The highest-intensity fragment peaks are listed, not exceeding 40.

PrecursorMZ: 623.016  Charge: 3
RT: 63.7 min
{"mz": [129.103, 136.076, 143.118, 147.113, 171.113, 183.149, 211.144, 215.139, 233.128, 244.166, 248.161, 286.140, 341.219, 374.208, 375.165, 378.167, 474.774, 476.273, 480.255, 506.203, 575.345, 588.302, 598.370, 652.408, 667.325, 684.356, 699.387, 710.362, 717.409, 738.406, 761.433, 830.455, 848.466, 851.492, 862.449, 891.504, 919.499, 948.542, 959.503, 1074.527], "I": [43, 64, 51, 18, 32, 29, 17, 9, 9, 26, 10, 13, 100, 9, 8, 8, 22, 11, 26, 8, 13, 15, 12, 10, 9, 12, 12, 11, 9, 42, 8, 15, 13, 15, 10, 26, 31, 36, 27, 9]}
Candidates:
1. LRNLTYSAPLYVDITK [0.99]
Modified residues: none
Elemental formula: C86H139N21O25
Theoretical neutral mass: 1866.0251 Da
Intensity explained: 49%
Cleavages seen: 10 of 15
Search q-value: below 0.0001
Protein match: DNA-directed RNA polymerase II subunit RPB2 (Polr2b, Q8CFI7)
Position in protein: 115-130
Taxon: Mus musculus
Neutral mass: 1866.026 Da
Residues the ladder does not order: L1-T5, D13-I14
Assigned peaks: {"129.103": "y1-H2O", "136.076": "Y immonium", "147.113": "y1", "248.161": "y2", "374.208": "PLY internal", "378.167": "YVD internal", "474.774": "y8++", "476.273": "y4", "575.345": "y5", "588.302": "PLYVD internal", "598.370": "b5", "738.406": "y6", "761.433": "b6", "830.455": "b7-H2O", "848.466": "b7", "851.492": "y7", "891.504": "a8", "919.499": "b8", "948.542": "y8"}
Looks chimeric with: GLDPYNMLPPK, charge 2, m/z 622.82; its peaks: b2 171.113, y2 244.166, b3 286.140, y3 341.219, y6 699.387, y7 862.449, y8 959.503, y9 1074.527

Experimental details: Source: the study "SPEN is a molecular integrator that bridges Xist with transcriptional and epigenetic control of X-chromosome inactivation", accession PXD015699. Source species: Mus musculus. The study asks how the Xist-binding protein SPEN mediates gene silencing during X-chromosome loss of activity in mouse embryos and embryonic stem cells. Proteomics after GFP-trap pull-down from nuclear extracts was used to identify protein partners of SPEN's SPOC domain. The sample: material: nuclear extract; extract: GFP-trap immunoprecipitate. Protease: trypsin. Which instrument and fragmentation? Q Exactive HF-X and HCD.